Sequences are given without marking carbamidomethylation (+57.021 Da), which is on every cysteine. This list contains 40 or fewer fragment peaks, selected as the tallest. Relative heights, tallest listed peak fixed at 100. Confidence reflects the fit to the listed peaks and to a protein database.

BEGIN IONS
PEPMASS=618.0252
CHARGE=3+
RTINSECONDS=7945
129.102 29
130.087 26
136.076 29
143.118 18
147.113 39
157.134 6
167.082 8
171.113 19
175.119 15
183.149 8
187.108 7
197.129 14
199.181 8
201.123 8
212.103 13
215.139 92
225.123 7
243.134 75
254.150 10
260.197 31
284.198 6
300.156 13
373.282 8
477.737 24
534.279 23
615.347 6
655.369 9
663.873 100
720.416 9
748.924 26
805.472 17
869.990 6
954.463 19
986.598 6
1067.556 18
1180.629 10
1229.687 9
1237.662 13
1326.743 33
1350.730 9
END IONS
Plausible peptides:
#1 IEIGLPNEQSRLEILK	0.99
Modified residues: none
Formula: C82H142N22O26
Share of listed intensity explained: 74%
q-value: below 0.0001
Protein match: Probable 26S proteasome regulatory subunit 10B (rpt-4, O17071)
Precursor neutral mass: 1851.054 Da
Fragment matches:
663.873 y11++
215.139 a2
243.134 b2
147.113 y1
1326.743 y11
260.197 y2
129.102 y1-H2O
130.087 y1-NH3
748.924 y13++
171.113 IG internal
143.118 IG-CO internal
805.472 y14++
300.156 EIG internal
1237.662 b11
212.103 PN internal
720.416 y12++
1229.687 y10
1350.730 b12
373.282 y3
225.123 b2-H2O
869.990 y15++
986.598 y8
615.347 y10++
284.198 IGL internal

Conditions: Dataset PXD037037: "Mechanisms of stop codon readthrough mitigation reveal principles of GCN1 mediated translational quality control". The study's record names Caenorhabditis elegans and Homo sapiens. Protease for the digest: trypsin. Mass spectrometer Q Exactive HF, fragmentation HCD.